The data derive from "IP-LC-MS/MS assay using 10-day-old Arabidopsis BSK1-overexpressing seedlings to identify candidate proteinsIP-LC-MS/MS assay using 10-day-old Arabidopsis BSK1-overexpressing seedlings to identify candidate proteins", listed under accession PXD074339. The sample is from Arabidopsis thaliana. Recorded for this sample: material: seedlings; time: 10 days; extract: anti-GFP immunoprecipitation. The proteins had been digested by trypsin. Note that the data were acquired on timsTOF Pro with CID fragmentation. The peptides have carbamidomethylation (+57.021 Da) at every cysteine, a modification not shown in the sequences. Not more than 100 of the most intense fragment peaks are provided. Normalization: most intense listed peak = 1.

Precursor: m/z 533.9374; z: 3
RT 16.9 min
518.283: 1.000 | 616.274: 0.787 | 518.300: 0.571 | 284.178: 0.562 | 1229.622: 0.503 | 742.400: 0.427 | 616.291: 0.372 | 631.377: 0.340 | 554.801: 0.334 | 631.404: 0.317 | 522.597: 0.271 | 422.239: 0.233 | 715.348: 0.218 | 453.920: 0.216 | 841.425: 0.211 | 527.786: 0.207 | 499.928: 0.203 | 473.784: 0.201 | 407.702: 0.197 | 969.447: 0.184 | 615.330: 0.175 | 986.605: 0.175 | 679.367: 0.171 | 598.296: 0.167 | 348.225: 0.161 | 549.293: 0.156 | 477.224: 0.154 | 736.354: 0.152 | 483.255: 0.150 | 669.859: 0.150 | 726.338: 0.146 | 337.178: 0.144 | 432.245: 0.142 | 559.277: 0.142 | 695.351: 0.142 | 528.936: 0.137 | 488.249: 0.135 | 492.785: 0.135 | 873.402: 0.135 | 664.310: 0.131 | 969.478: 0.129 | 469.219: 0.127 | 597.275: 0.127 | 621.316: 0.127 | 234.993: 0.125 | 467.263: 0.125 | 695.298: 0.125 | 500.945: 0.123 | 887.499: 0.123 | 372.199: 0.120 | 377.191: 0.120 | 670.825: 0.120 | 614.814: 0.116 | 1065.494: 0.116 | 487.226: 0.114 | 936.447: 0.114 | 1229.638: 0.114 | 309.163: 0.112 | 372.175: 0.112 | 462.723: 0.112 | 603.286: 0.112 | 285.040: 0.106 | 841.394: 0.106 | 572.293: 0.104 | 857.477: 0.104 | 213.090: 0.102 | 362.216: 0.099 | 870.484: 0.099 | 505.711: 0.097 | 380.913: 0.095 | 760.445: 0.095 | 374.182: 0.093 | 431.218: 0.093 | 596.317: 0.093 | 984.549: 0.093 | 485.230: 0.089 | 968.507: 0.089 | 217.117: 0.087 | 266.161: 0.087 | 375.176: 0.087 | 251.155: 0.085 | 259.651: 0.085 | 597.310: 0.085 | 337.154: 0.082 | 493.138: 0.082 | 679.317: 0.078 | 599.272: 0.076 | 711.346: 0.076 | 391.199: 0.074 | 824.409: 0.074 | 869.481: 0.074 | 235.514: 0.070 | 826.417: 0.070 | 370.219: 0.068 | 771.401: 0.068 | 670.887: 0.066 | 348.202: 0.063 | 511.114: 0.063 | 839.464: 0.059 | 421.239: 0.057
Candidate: GWKDEPQQIPHHK 99%
Modifications: none
Monoisotopic mass: 1598.7954 Da
Precursor mass error: -3.1 ppm
Matched intensity: 30%
Bonds covered: 9 of 12
Residues the ladder does not order: G1-K3, H12-K13
Labelled peaks:
| m/z | ion |
|---|---|
| 284.178 | y2 +HK |
| 421.239 | y3 +H |
| 518.283 | y4 +P |
| 259.651 | y4(2+) |
| 631.377 | y5 +I |
| 887.499 | y7 +QQ |
| 984.549 | y8 +P |
| 492.785 | y8(2+) |
| 614.814 | y10(2+) +DE |
| 372.199 | b3 +GWK |
| 487.226 | b4 +D |
| 616.274 | b5 +E |
| 841.394 | b7 +PQ |
| 969.447 | b8 +Q |
| 485.230 | b8(2+) |
| 742.400 | y6-17 |
| 870.484 | y7-17 |
| 669.859 | y11-18(2+) |
| 469.219 | b4-18 |
| 1065.494 | b9-17 |